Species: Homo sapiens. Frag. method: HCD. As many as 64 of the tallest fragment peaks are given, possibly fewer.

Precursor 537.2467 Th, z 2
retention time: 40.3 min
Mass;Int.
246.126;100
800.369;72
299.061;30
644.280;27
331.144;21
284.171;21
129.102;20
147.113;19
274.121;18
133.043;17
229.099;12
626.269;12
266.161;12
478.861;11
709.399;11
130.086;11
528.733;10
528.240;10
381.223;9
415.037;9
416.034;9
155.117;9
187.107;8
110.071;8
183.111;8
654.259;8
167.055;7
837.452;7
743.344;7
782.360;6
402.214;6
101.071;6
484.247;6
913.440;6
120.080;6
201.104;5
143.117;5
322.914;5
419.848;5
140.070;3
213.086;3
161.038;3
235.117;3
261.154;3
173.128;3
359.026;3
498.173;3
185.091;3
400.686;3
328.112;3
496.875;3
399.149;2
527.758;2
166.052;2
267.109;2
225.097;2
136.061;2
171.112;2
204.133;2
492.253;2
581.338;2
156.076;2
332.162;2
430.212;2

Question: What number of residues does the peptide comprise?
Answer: A total of 9 residues.

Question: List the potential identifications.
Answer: C(+57.02)LGVC(+57.02)AEHK - 99%

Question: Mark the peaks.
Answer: 147.11 [y1] | 284.17 [y2] | 484.25 [y4] | 644.28 [y5] | 743.34 [y6] | 800.37 [y7] | 400.69 [y7(2+)] | 913.44 [y8] | 274.12 [b2] | 331.14 [b3] | 430.21 [b4] | 129.10 [y1-H2O] | 130.09 [y1-NH3] | 266.16 [y2-H2O] | 626.27 [y5-H2O] | 782.36 [y7-H2O] | 133.04 [a1] | 246.13 [a2] | 402.21 [a4] | 528.24 [precursor-H2O(2+)] | 528.73 [precursor-NH3(2+)] | 143.12 [int. LG-CO] | 171.11 [int. LG] | 267.11 [int. EH] | 498.17 [int. C(+57.02)AEH] | 110.07 [H immonium]

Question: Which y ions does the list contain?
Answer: y1, y2, y4, y5, y6, y7 and y8.

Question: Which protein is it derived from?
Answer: Integrin beta-1 (ITGB1, P05556), residues 636 to 644.